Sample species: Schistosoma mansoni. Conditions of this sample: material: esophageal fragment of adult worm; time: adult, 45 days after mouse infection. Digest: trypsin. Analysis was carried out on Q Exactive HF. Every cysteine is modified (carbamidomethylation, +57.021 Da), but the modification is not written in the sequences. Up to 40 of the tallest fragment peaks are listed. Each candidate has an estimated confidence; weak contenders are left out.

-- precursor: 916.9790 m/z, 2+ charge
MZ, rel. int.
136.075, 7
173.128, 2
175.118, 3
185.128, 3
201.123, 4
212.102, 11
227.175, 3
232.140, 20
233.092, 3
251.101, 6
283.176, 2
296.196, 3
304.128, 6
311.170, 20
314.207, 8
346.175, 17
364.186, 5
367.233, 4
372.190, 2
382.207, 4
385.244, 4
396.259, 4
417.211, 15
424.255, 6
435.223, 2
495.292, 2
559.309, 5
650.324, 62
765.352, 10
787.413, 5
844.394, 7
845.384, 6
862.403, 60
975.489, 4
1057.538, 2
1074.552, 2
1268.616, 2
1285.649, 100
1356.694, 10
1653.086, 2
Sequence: YSILAPNVIPDGFVDGR
Confidence in the match: 99%
PTMs: none | Theoretical neutral mass: 1831.9468 Da | Precursor error: -1.9 ppm | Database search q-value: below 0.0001 | Measured neutral mass: 1831.943 Da
Assigned peaks: y(12) at 1285.65 | y(6) at 650.32 | y(8) at 862.40 | internal PNV at 311.17 | y(2) at 232.14 | b(3)-H2O at 346.18 | internal PN at 212.10 | y(13) at 1356.69 | y(7) at 765.35 | internal SIL at 314.21 | immonium Y at 136.08 | y(8)-H2O at 844.39 | y(8)-NH3 at 845.38 | b(2) at 251.10 | internal PNVI at 424.26 | b(3) at 364.19 | internal SI at 201.12 | internal SILA at 385.24 | y(9) at 975.49 | internal APNV at 382.21 | internal LA at 185.13 | internal IL at 227.18 | b(2)-H2O at 233.09 | y(1) at 175.12 | internal SIL-H2O at 296.20 | y(10) at 1074.55 | internal SI-CO at 173.13 | y(12)-NH3 at 1268.62 | y(10)-NH3 at 1057.54